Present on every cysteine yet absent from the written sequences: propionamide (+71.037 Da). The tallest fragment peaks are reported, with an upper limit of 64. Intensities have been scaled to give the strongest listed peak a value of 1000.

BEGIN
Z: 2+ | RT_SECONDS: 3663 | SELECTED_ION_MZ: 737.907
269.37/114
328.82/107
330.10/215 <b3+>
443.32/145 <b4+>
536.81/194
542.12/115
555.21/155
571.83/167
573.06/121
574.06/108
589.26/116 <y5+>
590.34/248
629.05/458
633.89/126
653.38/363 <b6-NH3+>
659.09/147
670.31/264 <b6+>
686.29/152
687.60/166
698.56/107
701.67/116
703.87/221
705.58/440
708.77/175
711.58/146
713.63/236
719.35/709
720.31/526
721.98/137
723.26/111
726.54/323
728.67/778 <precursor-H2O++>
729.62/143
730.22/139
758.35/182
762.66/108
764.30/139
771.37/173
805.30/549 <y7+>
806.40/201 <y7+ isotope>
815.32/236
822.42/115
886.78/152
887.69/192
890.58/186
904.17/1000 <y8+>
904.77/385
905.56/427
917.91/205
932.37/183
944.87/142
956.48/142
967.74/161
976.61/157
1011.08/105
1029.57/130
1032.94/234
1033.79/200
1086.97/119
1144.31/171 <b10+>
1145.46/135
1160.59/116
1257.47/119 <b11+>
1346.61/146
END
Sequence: SIELKVSEEELAK
Match confidence: secure
Other candidates: none
Modifications: none
Formula: C64H111N15O24
Calculated monoisotopic mass: 1473.7926 Da
Bonds covered: 7 of 12
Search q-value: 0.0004
Source protein: Dihydroxy-acid dehydratase (ilvD, A0A4P9C8D8)
Protein positions: 506-518
Precursor neutral mass: 1473.799 Da
Residues whose order the peaks leave open: S1-E3, S7-E8, A12-K13

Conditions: Taxonomy: Eubacterium maltosivorans. Experimental condition: material: cells; time: late exponential phase. The peptides result from digestion with trypsin. Spectra were acquired by CID fragmentation; the instrument was LTQ Orbitrap. MS2 resolution: low (0.5 m/z tolerance).